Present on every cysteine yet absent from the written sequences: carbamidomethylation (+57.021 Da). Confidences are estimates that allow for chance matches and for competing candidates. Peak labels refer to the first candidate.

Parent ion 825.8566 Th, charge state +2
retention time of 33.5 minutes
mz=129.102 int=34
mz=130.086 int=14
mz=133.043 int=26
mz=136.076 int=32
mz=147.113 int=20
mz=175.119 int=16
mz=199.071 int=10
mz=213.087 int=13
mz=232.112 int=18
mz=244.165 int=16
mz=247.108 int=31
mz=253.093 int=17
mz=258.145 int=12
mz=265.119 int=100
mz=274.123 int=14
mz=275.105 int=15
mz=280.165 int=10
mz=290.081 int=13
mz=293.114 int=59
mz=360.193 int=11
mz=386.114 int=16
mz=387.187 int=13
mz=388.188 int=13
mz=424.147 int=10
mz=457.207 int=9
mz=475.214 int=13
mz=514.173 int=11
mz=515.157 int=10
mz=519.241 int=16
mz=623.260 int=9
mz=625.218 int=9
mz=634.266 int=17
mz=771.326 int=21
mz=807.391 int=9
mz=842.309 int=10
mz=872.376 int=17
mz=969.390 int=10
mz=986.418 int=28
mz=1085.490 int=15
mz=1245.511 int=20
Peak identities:
147.113	y(1)
519.241	y(4)
634.266	y(5)
771.326	y(6)
872.376	y(7)
986.418	y(8)
1085.490	y(9)
1245.511	y(10)
623.260	y(10)++
293.114	b(2)
129.102	y(1)-H2O
130.086	y(1)-NH3
258.145	y(2)-H2O
387.187	y(3)-NH3
969.390	y(8)-NH3
275.105	b(2)-H2O
388.188	b(3)-H2O
265.119	a(2)
253.093	internal HD
274.123	internal IC
133.043	immonium C(cam)
136.076	immonium Y
Peptide call: EYICVNTHDDQEK [near certain, 99%]
Mods: only the fixed ones
Calculated monoisotopic mass: 1649.6992 Da
Cleavages seen: 9 of 12
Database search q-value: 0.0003
From protein: Magnesium transporter MgtE (mgtE, Q73J58)
Residues: 204-216

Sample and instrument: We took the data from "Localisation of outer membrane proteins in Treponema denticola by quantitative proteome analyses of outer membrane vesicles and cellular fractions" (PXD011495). Species: Treponema denticola ATCC 35405. Conditions of this sample: strain: ATCC 35405. The peptides come from proteins digested with trypsin. How were the spectra acquired? On Q Exactive, using HCD.